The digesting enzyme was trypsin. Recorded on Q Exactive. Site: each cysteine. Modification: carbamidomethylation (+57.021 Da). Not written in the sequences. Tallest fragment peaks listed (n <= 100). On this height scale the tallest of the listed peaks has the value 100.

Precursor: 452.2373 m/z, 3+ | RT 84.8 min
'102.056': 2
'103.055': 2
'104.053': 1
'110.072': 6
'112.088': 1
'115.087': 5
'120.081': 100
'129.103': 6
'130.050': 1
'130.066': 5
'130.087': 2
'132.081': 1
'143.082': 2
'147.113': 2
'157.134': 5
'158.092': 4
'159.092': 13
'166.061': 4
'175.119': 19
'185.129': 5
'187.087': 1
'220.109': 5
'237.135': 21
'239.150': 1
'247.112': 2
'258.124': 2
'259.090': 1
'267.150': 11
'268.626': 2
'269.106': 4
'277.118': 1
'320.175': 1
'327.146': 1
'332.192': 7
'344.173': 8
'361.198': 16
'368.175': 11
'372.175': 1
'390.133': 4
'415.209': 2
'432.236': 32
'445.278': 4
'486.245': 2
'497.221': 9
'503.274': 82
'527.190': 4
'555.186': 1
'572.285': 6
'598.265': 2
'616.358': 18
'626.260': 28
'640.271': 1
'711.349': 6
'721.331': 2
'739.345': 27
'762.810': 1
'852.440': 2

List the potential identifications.
VHMEELLAAWR, 99%

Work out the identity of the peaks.
102.056 is imm. E, 104.053 is imm. M, 110.072 is imm. H, 112.088 is imm. R-NH3, 115.087 is int(AA-CO), 143.082 is int(AA), 157.134 is int(LA-CO), 158.092 is y_1-NH3, 159.092 is imm. W, 175.119 is y_1, 185.129 is int(LA), 237.135 is b_2, 258.124 is int(AW), 259.090 is int(EE), 269.106 is int(HM), 344.173 is y_2-NH3, 361.198 is y_2, 368.175 is b_3, 372.175 is int(EEL), 390.133 is int(MEE), 415.209 is y_3-NH3, 432.236 is y_3, 486.245 is y_4-NH3, 497.221 is b_4, 503.274 is y_4, 527.190 is int(HMEE), 598.265 is a_5, 616.358 is y_5, 626.260 is b_5, 711.349 is a_6, 721.331 is b_6-H2O, 739.345 is b_6

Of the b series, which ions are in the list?
b2, b3, b4, b5 and b6.

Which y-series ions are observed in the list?
y1, y2, y3, y4 and y5.

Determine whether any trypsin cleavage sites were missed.
It has none.